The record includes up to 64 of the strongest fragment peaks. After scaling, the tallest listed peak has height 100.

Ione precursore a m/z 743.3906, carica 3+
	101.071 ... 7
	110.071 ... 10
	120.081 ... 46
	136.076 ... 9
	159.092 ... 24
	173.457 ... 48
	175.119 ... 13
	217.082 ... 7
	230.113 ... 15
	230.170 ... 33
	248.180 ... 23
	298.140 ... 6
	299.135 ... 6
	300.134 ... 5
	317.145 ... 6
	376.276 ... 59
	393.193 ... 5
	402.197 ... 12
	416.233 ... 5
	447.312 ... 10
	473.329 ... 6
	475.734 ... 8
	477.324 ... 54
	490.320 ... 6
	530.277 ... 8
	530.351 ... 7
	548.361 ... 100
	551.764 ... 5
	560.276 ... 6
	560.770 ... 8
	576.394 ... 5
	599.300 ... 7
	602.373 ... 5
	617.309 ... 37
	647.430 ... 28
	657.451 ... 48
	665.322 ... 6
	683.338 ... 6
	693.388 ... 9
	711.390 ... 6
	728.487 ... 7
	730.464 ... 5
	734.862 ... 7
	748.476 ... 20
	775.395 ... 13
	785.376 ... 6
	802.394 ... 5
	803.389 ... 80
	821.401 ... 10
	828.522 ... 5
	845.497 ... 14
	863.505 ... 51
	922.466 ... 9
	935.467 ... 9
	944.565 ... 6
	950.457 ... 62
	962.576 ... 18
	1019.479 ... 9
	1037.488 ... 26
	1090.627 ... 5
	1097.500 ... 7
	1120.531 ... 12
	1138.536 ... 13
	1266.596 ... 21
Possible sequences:
#1 [TMT6plex]-GENSWFSTQVDTVATK[TMT6plex] 0.99
Formula: C93[13C]8H156N22[15N]2O32
Precursor error: -1.2 ppm
Share of listed intensity explained: 72%
Cleavages seen: 14 of 15
Protein: Amino acid transporter heavy chain SLC3A2 (SLC3A2, P08195)
Peak assignments:
mz,ion
101.071,imm(Q)
120.081,imm(F)
159.092,imm(W)
217.082,DT internal
230.113,TQ internal
230.170,intact tag
299.135,STQ-H2O internal
317.145,STQ internal
376.276,y(1)
416.233,b(2)
477.324,y(2)
530.277,b(3)
530.351,y(3)-H2O
548.361,y(3)
599.300,b(4)-H2O
617.309,b(4)
647.430,y(4)
730.464,y(5)-H2O
748.476,y(5)
775.395,a(5)
785.376,b(5)-H2O
803.389,b(5)
845.497,y(6)-H2O
863.505,y(6)
922.466,a(6)
944.565,y(7)-H2O
950.457,b(6)
962.576,y(7)
1019.479,b(7)-H2O
1037.488,b(7)
1090.627,y(8)
1120.531,b(8)-H2O
1138.536,b(8)
1266.596,b(9)

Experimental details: Origin (species): Homo sapiens. The digest was prepared with trypsin. Acquisition: HCD on Orbitrap Fusion.